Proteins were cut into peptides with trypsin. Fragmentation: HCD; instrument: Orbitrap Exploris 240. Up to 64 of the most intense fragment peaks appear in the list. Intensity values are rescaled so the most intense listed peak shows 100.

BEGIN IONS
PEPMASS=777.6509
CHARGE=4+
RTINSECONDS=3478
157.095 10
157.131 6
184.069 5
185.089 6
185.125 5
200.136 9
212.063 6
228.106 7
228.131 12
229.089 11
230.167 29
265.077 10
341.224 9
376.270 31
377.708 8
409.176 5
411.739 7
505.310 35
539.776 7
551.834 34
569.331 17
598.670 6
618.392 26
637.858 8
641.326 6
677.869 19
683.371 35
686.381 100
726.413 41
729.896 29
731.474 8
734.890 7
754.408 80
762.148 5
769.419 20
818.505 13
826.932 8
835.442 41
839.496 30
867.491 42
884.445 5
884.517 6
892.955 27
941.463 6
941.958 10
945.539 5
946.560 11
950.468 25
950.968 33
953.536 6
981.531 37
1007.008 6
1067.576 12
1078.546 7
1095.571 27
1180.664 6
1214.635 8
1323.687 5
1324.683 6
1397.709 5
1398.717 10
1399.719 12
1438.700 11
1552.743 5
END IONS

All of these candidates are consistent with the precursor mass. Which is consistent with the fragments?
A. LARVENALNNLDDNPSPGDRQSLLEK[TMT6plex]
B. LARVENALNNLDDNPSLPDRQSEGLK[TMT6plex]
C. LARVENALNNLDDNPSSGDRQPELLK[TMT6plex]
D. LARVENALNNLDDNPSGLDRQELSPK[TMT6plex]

Candidate A: LARVENALNNLDDNPSPGDRQSLLEK[TMT6plex]. Matching the b and y ions to the spectrum gives 26 for A, 19 for B, 20 for C and 19 for D.

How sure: 99%
Fragment annotation: 376.27 (y(1)), 505.31 (y(2)), 618.39 (y(3)), 731.47 (y(4)), 818.51 (y(5)), 946.56 (y(6)), 551.83 (y(7)++), 637.86 (y(9)++), 686.38 (y(10)++), 729.90 (y(11)++), 835.44 (y(13)++), 892.96 (y(14)++), 950.47 (y(15)++), 1007.01 (y(16)++), 185.13 (b(2)), 341.22 (b(3)), 569.33 (b(5)), 683.37 (b(6)), 754.41 (b(7)), 377.71 (b(7)++), 867.49 (b(8)), 981.53 (b(9)), 1095.57 (b(10)), 1323.69 (b(12)), 1438.70 (b(13)), 1552.74 (b(14)), 677.87 (y(10)-NH3++), 769.42 (y(12)-H2O++), 826.93 (y(13)-NH3++), 884.45 (y(14)-NH3++), 941.46 (y(15)-H2O++), 941.96 (y(15)-NH3++), 1078.55 (b(10)-NH3), 539.78 (b(10)-NH3++), 157.13 (a(2)), 726.41 (a(7)), 839.50 (a(8)), 953.54 (a(9)), 1067.58 (a(10)), 157.10 (int(PS-CO)), 185.09 (int(PS)), 200.14 (int(LN-CO)), 228.13 (int(LN)), 229.09 (int(NN)), 230.17 (cleaved tag), 950.97 (y(15)++ isotope), 1324.68 (b(12) isotope)